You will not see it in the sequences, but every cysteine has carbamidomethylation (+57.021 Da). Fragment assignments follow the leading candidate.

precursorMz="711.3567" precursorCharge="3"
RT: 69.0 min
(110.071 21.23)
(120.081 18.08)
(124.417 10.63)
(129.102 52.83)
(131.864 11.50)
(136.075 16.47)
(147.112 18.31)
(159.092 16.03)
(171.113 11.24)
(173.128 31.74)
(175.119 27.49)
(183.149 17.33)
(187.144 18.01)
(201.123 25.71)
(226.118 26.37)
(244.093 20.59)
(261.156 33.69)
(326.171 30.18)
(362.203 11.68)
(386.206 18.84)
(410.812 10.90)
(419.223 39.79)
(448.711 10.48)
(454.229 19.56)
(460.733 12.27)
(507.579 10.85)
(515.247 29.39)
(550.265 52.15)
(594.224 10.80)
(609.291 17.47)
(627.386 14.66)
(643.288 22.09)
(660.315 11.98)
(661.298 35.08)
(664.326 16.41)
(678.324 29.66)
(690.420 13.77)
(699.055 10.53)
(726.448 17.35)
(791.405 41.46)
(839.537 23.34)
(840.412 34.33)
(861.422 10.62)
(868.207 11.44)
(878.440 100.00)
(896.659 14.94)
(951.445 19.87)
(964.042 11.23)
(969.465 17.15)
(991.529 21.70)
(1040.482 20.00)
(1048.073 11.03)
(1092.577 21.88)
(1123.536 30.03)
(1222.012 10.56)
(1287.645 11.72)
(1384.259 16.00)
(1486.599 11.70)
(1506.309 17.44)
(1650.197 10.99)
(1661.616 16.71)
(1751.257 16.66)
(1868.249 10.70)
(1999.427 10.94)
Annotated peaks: 129.102: y1-H2O; 147.112: y1; 171.113: b2; 173.128: internal IS-CO; 201.123: internal IS; 226.118: internal QP; 244.093: internal DQ; 261.156: y2; 326.171: internal PLD; 362.203: y3; 419.223: y4; 454.229: internal DQPL; 515.247: b5; 550.265: y5; 660.315: y6-H2O; 661.298: y6-NH3; 678.324: y6; 791.405: y7; 840.412: b8; 861.422: y8-NH3; 878.440: y8; 951.445: b9-H2O; 969.465: b9; 991.529: y9; 1040.482: b10; 1092.577: y10; 1123.536: b11-H2O
Suggested sequence: LGTDQPLDQ[Deamidated]ATISLQMGTNK (prob. 99%)
Modifications: deamidation on Q9 | Elemental formula: C89H150N24O34S | Mass error: +0.7 ppm | Explained intensity: 59% | Protein match: Calponin-1 (CNN1, P51911) | Protein positions: 193-212 | Organism: Homo sapiens | Observed mass: 2131.048 Da | Order not shown by the fragments: L1-G2, T3-Q5, P6-D8

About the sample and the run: The sample material stems from Homo sapiens. Sample conditions: clinical group: histologically normal; time: adult; material: prostate; extract: SDS-PAGE gel protein fractionation; method: gel fractionation, LTQ Orbitrap Elite; fraction: 17. Digestion enzyme: trypsin. Fragmentation was done with HCD.